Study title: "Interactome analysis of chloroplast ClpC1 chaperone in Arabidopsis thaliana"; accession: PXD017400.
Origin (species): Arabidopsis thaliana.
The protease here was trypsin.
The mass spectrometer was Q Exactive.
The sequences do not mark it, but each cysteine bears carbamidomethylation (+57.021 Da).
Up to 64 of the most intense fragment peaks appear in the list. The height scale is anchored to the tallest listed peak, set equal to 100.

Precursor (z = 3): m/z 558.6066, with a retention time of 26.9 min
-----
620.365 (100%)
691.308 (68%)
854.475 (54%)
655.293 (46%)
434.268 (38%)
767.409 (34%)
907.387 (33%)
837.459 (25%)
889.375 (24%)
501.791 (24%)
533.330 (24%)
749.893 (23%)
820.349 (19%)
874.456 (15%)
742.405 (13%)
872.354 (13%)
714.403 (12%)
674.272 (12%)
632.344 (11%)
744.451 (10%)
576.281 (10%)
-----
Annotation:
434.268: y4
533.330: y5 +V
620.365: y6 +S
854.475: y8 +SF
576.281: b5
691.308: b6 +D
820.349: b7 +E
907.387: b8 +S
674.272: b6-NH3
889.375: b8-H2O
655.293: b12-H2O++
Putative peptide: KADFNDESFSVSISK, very high, 99%
Mods: none
Chemical formula: C73H112N18O27
Calculated monoisotopic mass: 1672.7944 Da
Explained intensity: 70%
Bonds covered: 7 of 14
Measured neutral mass: 1672.798 Da
Order not fixed by the main ion series: K1-N5, S12-K15